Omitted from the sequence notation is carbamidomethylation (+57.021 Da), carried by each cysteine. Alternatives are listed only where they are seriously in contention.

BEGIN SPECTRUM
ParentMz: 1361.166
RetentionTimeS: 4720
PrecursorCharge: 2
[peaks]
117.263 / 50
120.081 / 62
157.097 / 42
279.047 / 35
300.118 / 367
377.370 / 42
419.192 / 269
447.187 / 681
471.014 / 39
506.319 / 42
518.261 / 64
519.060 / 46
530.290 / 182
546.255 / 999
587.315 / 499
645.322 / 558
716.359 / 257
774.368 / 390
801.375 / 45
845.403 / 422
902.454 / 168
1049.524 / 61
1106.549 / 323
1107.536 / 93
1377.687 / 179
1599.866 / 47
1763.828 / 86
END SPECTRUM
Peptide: [Delta:H(2)C(2)]-SADFVVEAIGDDVGTLGFSVEGPSQAK
Probability correct: 0.90
Other candidates: none
Share of listed intensity explained: 93%
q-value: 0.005
Species: Homo sapiens
Observed mass: 2720.317 Da
Explained peaks: 530.290 [y(5)], 587.315 [y(6)], 716.359 [y(7)], 902.454 [y(9)], 1049.524 [y(10)], 1106.549 [y(11)], 1377.687 [y(14)], 1763.828 [y(18)], 300.118 [b(3)], 447.187 [b(4)], 546.255 [b(5)], 645.322 [b(6)], 774.368 [b(7)], 845.403 [b(8)], 157.097 [a(2)], 419.192 [a(4)], 518.261 [a(5)], 120.081 [Imm-F]

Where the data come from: The sample originates from Homo sapiens. The digesting enzyme was trypsin. MS used: Q Exactive HF.